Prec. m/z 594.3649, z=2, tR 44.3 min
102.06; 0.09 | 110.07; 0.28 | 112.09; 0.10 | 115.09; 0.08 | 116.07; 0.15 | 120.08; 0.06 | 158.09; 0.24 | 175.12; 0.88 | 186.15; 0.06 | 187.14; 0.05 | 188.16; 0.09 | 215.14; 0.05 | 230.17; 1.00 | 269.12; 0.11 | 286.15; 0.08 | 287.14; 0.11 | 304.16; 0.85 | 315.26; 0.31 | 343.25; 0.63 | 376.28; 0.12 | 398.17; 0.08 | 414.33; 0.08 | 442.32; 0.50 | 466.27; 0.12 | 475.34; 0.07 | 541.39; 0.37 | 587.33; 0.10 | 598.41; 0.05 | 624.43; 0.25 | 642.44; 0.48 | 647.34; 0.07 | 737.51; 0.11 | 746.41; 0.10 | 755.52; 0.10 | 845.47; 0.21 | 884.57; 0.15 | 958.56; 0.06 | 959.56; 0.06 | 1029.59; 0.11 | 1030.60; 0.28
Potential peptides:
- [+229.1629]-LVVTIEER	99%
Chemical formula: C50[13C]4H95N12[15N]O16 | Monoisotopic mass: 1186.7124 Da | Intensity explained: 78% | Backbone bonds with an ion: 7 of 7 | Protein: Guanylate-binding protein 3 (Gbp3, Q61107) | Protein's organism: Mus musculus | Observed mass: 1186.715 Da | Residues whose order the peaks leave open: none
Marked peaks:
102.06; 0.09 immonium E | 110.07; 0.28 none | 112.09; 0.10 immonium R-NH3 | 115.09; 0.08 none | 116.07; 0.15 none | 120.08; 0.06 none | 158.09; 0.24 y_1-NH3 | 175.12; 0.88 y_1 | 186.15; 0.06 none | 187.14; 0.05 internal TI-CO | 188.16; 0.09 none | 215.14; 0.05 internal TI | 230.17; 1.00 whole tag | 269.12; 0.11 none | 286.15; 0.08 y_2-H2O | 287.14; 0.11 y_2-NH3 | 304.16; 0.85 y_2 | 315.26; 0.31 a_1 | 343.25; 0.63 b_1 | 376.28; 0.12 none | 398.17; 0.08 none | 414.33; 0.08 a_2 | 442.32; 0.50 b_2 | 466.27; 0.12 none | 475.34; 0.07 none | 541.39; 0.37 b_3 | 587.33; 0.10 none | 598.41; 0.05 none | 624.43; 0.25 b_4-H2O | 642.44; 0.48 b_4 | 647.34; 0.07 y_5 | 737.51; 0.11 b_5-H2O | 746.41; 0.10 y_6 | 755.52; 0.10 b_5 | 845.47; 0.21 y_7 | 884.57; 0.15 b_6 | 958.56; 0.06 none | 959.56; 0.06 none | 1029.59; 0.11 none | 1030.60; 0.28 none

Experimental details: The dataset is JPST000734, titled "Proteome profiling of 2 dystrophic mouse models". Sample: Mus musculus. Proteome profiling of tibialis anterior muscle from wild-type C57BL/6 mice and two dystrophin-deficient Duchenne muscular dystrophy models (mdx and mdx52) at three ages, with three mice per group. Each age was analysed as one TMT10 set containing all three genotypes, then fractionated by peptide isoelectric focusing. Proteins were proteolysed with trypsin. Mass spectrometer: Q Exactive. Fragmentation method: HCD.